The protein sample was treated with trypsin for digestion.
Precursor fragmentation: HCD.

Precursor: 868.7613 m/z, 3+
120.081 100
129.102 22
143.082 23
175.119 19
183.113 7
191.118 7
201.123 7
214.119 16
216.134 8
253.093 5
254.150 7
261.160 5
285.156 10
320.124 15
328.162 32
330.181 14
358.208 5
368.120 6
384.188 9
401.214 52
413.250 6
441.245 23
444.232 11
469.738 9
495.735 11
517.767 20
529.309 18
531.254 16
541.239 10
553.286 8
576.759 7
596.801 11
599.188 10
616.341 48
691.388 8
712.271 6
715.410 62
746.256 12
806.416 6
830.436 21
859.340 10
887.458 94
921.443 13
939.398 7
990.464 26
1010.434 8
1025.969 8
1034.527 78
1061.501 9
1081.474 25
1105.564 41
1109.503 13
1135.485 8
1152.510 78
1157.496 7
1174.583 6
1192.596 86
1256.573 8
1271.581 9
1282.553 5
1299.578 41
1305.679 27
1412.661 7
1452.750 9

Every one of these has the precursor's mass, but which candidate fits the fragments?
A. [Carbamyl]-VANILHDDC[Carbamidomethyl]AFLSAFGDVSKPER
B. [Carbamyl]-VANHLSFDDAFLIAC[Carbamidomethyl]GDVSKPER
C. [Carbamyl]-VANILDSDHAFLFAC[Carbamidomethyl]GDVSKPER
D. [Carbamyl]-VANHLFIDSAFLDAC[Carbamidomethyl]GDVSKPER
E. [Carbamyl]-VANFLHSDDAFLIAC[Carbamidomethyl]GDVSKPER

Candidate A: [Carbamyl]-VANILHDDC[Carbamidomethyl]AFLSAFGDVSKPER.

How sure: 90%
Fragment annotation: imm. F = 120.081; b1 = 143.082; y1 = 175.119; int. LS-H2O = 183.113; int. LS = 201.123; b2 = 214.119; int. SK = 216.134; int. HD = 253.093; int. FL = 261.160; int. FGD = 320.124; b3 = 328.162; y6^2 = 358.208; int. HDD = 368.120; y3-NH3 = 384.188; y3 = 401.214; a4 = 413.250; b4 = 441.245; y8^2 = 444.232; y9^2 = 517.767; y4 = 529.309; b9^2 = 541.239; y10^2 = 553.286; b10^2 = 576.759; y11^2 = 596.801; y5 = 616.341; b6 = 691.388; y6 = 715.410; b7 = 806.416; y7 = 830.436; y8 = 887.458; b8 = 921.443; y18^2 = 1025.969; y9 = 1034.527; b9 = 1081.474; y10 = 1105.564; b10-NH3 = 1135.485; b10 = 1152.510; y11-H2O = 1174.583; y11 = 1192.596; a11 = 1271.581; b11-NH3 = 1282.553; b11 = 1299.578; y12 = 1305.679; b12 = 1412.661; y13 = 1452.750